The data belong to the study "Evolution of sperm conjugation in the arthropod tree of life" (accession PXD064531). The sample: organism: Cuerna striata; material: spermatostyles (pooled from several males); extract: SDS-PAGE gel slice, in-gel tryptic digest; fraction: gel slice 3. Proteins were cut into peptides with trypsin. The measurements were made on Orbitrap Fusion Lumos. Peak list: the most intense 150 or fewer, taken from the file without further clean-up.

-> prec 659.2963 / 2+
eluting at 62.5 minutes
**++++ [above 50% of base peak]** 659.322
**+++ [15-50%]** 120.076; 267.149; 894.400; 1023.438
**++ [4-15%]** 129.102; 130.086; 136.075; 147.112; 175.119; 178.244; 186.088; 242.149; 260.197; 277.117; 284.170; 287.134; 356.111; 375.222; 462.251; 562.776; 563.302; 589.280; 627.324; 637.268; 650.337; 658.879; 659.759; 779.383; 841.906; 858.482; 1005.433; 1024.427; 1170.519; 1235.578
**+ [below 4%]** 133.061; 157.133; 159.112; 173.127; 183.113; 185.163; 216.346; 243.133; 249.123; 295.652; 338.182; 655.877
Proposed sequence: FFEDESTSDLK - 99%
Mods: none
Matched intensity: 42%
Bond coverage: 10 of 10
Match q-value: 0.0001
Source protein: PCI domain-containing protein (g.14269, A0A1B6ER76)
Residues the ladder does not order: none
Interpreted peaks:
267.149,a2+
1023.438,y9+
894.400,y8+
129.102,y1-H2O+
650.337,y6+
147.112,y1+
260.197,y2+
1170.519,y10+
1005.433,y9-H2O+
779.383,y7+
462.251,y4+
375.222,y3+
563.302,y5+
277.117,int(FE)
130.086,y1-NH3+
249.123,int(FE-CO)